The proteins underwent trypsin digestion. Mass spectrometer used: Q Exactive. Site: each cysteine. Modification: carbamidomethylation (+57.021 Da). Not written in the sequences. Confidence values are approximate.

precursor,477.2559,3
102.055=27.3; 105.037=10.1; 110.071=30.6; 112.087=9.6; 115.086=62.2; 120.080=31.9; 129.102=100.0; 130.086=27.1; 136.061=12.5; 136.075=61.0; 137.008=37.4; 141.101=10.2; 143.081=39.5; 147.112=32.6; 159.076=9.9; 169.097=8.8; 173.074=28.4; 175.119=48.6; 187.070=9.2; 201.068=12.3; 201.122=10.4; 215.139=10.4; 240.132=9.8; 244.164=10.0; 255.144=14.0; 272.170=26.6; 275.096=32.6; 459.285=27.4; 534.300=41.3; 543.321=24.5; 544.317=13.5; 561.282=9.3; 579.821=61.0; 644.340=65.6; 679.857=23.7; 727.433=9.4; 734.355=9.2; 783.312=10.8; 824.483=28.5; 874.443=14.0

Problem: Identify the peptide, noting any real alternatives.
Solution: AAEKRPAGDYVPR
Chance of being right: 99%
Not ruled out: n/a

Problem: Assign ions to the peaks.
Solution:
644.340 y11^2+
115.086 a2
579.821 y10^2+
136.075 Y immonium
175.119 y1
534.300 y4
143.081 b2
102.055 E immonium
272.170 y2
679.857 y12^2+
255.144 y2-NH3
874.443 y8
141.101 int. PA-CO
112.087 R-NH3 immonium
169.097 int. PA

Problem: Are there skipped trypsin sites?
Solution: The chain stayed uncut after K4, which makes 1.

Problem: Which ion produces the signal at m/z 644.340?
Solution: That's y11^2+ at m/z 644.340, in other words the last 11 residues (EKRPAGDYVPR), charge 2+.